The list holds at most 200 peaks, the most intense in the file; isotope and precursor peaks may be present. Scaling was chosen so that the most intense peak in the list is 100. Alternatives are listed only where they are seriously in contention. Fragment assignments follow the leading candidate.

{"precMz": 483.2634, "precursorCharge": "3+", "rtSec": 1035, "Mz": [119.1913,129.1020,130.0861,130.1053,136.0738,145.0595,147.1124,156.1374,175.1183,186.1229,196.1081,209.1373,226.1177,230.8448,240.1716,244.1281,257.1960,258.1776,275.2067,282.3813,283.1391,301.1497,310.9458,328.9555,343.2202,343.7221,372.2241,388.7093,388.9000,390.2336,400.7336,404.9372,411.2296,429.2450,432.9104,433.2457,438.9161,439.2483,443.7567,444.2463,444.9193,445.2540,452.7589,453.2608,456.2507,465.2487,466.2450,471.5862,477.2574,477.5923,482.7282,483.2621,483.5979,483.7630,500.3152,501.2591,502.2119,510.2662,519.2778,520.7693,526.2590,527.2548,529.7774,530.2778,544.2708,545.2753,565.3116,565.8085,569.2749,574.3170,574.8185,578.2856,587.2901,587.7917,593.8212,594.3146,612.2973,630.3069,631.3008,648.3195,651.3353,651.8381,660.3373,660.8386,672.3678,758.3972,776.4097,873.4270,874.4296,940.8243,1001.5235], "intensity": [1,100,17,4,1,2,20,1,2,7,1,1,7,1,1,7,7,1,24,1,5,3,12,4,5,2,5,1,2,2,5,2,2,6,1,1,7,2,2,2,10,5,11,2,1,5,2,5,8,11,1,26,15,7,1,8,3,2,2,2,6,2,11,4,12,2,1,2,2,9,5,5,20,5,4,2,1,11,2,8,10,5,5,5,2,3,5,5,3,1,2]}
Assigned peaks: 147.1124 (y1+ +K) | 544.2708 (y5+) | 672.3678 (y6+ +K) | 565.3116 (b4+) | 776.4097 (b6+ +NP) | 388.7093 (b6++) | 452.7589 (b7++ +K) | 651.3353 (b11++) | 129.1020 (y1-H2O+) | 130.0861 (y1-NH3+) | 186.1229 (y2-H2O+) | 301.1497 (y3-H2O+) | 526.2590 (y5-H2O+) | 758.3972 (b6-H2O+) | 443.7567 (b7-H2O++) | 444.2463 (b7-NH3++) | 477.2574 (p-H2O+++) | 477.5923 (p-NH3+++) | 483.2621 (p+++) | 130.1053 (y1-H2O+ isotope) | 453.2608 (b7++ isotope) | 483.5979 (p+++ isotope) | 545.2753 (y5+ isotope) | 651.8381 (b11++ isotope)
Best match: [+26.0157]-RRPENPKPQDGK (confidence 0.30)
Precursor neutral mass: 1446.768 Da

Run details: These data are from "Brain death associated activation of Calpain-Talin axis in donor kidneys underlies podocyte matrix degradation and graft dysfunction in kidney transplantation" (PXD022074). The sample was sourced from Homo sapiens. Digestion enzyme: trypsin. Acquisition was done on Q Exactive HF.